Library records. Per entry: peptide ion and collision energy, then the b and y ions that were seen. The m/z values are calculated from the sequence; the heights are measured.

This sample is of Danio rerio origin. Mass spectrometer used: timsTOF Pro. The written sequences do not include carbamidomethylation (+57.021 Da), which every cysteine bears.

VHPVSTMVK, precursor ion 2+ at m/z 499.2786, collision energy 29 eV
237.135 999 b2
478.269 472 y4
565.301 149 y5
621.336 122 b6
664.370 526 y6
761.423 257 y7

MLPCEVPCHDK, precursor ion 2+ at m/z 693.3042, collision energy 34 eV
245.132 143 b2
262.140 127 y2
399.199 274 y3
502.215 93 b4
559.229 239 y4
631.258 81 b5
656.282 999 y5
730.326 116 b6
755.350 100 y6
884.393 201 y7
1044.424 162 y8
1124.469 35 b9
1141.476 266 y9

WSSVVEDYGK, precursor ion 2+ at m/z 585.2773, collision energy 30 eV
204.134 80 y2
274.119 248 b2
361.151 188 b3
367.198 295 y3
460.219 268 b4
482.225 261 y4
559.287 268 b5
611.267 657 y5
710.336 999 y6
803.357 174 b7
809.404 322 y7
896.436 469 y8
966.420 235 b8
983.468 537 y9

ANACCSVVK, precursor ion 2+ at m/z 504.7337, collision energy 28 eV
246.181 999 y2
257.124 387 b3
345.250 346 y3
417.155 185 b4
432.282 387 y4
592.312 491 y5
752.343 508 y6
823.380 314 y7
937.423 290 y8

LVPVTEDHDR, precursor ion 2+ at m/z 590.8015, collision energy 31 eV
290.146 391 y2
310.213 580 b3
427.205 783 y3
542.232 716 y4
671.274 999 y5
772.322 851 y6
871.390 661 y7
968.443 580 y8